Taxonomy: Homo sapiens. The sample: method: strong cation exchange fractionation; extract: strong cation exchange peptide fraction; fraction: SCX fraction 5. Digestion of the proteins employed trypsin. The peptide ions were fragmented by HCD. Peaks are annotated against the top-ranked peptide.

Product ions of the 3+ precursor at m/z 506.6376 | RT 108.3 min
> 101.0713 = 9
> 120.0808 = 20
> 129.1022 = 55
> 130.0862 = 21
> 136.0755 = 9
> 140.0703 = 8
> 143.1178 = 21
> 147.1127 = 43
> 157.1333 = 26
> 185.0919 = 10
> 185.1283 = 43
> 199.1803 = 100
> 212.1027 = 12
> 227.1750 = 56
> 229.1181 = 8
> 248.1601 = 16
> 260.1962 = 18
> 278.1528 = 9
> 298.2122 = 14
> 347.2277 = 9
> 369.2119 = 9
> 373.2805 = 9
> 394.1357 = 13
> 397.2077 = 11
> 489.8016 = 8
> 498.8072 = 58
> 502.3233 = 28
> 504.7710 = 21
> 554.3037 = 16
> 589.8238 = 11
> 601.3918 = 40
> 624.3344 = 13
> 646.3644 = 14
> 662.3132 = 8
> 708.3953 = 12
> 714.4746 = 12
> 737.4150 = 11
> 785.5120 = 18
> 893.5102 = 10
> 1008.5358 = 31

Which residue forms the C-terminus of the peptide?
The residue is lysine (K).

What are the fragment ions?
y1 +K 147.1127
y2 +T 248.1601
y3 +V 347.2277
y6 +VFD 708.3953
y8 +GK 893.5102
y9 +N[+0.9840] 1008.5358
y9(2+) 504.7710
y10(2+) +V 554.3037
y11(2+) +A 589.8238
y12(2+) +L 646.3644
b2 +IL 227.1750
y1-H2O 129.1022
y1-NH3 130.0862
a2 199.1803
int. LA-CO 157.1333
int. LA 185.1283
int. LLA 298.2122
F immonium 120.0808

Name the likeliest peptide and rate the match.
ILLAVN[+0.9840]GKVFDVTK (99%)